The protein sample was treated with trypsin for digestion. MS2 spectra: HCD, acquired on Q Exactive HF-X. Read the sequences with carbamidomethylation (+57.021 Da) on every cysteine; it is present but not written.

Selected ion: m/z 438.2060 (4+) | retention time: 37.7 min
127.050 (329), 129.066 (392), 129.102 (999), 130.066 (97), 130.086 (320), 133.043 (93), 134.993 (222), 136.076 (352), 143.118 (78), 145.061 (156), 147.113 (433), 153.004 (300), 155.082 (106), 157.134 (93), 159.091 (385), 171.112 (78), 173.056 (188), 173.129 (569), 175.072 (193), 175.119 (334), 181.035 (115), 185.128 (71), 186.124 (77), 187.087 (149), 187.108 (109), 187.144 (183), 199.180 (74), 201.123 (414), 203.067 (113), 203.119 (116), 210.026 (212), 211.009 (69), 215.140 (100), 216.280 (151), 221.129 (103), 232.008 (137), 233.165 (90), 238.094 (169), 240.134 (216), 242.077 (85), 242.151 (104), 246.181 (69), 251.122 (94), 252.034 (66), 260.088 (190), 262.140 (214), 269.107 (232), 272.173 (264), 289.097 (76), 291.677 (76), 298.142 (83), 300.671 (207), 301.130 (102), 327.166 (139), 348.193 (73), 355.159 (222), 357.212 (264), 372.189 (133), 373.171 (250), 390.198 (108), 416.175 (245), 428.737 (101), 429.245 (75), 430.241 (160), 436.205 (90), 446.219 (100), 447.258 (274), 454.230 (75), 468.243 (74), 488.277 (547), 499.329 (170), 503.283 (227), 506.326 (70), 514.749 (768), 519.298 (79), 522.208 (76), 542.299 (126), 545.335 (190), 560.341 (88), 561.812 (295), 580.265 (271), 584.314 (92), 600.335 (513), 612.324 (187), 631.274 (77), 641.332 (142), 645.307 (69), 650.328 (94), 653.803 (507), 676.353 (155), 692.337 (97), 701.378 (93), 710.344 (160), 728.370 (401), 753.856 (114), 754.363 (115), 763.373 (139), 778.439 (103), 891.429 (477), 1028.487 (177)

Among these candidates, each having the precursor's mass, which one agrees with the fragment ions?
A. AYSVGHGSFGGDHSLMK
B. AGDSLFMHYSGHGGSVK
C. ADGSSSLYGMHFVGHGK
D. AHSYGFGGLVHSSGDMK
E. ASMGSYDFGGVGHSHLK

Select B (AGDSLFMHYSGHGGSVK). Looking at matched b and y ions, we get 1 for A, 16 for B, 3 for C, 1 for D and 1 for E.

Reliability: firm
Fragment assignments:
129.066: b2
129.102: y1-H2O
130.086: y1-NH3
136.076: imm(Y)
147.113: y1
187.108: y4-NH3^2+
242.077: internal GDS-H2O
246.181: y2
260.088: internal GDS
348.193: internal SLF
373.171: internal GDSL
416.175: internal FMH
429.245: y5-H2O
436.205: y12^3+
446.219: y9^2+
447.258: y5
514.749: y10^2+
580.265: y11^2+
584.314: y6
641.332: y7
653.803: y12^2+
710.344: y13^2+
728.370: y8
753.856: y14^2+
754.363: y14^2+ M+1
891.429: y9
1028.487: y10